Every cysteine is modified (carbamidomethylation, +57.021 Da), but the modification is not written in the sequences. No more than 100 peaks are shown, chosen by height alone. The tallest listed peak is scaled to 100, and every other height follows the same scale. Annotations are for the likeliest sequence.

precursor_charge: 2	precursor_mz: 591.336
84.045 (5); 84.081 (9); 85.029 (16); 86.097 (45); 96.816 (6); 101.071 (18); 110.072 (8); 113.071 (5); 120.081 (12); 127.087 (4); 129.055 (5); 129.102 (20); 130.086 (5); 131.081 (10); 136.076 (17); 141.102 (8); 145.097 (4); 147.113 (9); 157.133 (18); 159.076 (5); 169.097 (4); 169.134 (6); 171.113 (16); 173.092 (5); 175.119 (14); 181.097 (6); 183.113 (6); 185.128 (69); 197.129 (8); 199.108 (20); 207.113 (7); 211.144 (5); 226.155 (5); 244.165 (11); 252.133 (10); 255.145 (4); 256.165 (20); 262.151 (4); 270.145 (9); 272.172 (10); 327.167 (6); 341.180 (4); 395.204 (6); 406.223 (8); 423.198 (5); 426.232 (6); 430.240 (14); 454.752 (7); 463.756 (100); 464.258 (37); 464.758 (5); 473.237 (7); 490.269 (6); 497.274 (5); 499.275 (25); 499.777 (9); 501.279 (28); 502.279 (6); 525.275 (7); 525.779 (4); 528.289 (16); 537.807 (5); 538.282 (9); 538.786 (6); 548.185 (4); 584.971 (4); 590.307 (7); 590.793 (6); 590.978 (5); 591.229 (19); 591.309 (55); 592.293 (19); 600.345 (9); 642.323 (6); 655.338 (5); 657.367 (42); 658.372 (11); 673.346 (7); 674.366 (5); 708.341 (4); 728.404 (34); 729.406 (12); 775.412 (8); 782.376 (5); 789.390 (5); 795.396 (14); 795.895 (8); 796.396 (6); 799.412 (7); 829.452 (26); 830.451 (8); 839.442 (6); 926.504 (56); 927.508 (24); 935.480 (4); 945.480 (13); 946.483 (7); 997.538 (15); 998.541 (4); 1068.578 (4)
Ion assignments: 175.119 y1 +R, 272.172 y2 +P, 430.240 y4 +GT, 501.279 y5 +A, 600.345 y6 +V, 657.367 y7 +G, 728.404 y8 +A, 829.452 y9 +T, 926.504 y10 +P, 463.756 y10++, 997.538 y11 +A, 499.275 y11++, 1068.578 y12 +A, 185.128 b2 +LA, 256.165 b3 +A, 255.145 y2-NH3, 406.223 y9-H2O++, 454.752 y10-H2O++, 490.269 y11-H2O++, 157.133 a2, 131.081 internal-GT-CO, 141.102 internal-AP-CO, 145.097 internal-TA-CO, 159.076 internal-GT, 169.097 internal-AP, 171.113 internal-VA, 173.092 internal-TA, 181.097 internal-PT-H2O, 199.108 internal-PT, 252.133 internal-APT-H2O, 270.145 internal-APT, 327.167 internal-PTAG, 341.180 internal-AAPT, 426.232 internal-PTAGV, 497.274 internal-PTAGVA, 86.097 immonium L/I, 464.258 y10++ M+1, 464.758 y10++ M+2, 499.777 y11++ M+1, 502.279 y5 M+1, 658.372 y7 M+1, 729.406 y8 M+1, 830.451 y9 M+1, 927.508 y10 M+1, 998.541 y11 M+1
Top hit: LAAPTAGVAGTPR
Confidence in the match: 99%
Modified residues: none | Molecular formula: C51H88N16O16 | Monoisotopic mass: 1180.6564 Da | Share of listed intensity explained: 62% | Cleavages seen: 11 of 12 | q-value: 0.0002 | Precursor neutral mass: 1180.657 Da | Residues whose order the peaks leave open: G10-T11

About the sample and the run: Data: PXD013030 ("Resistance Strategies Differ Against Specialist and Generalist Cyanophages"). Sample conditions: organism: Synechococcus; treatment: uninfected. Proteolytic enzyme: trypsin. Spectra were recorded on Q Exactive using HCD fragmentation.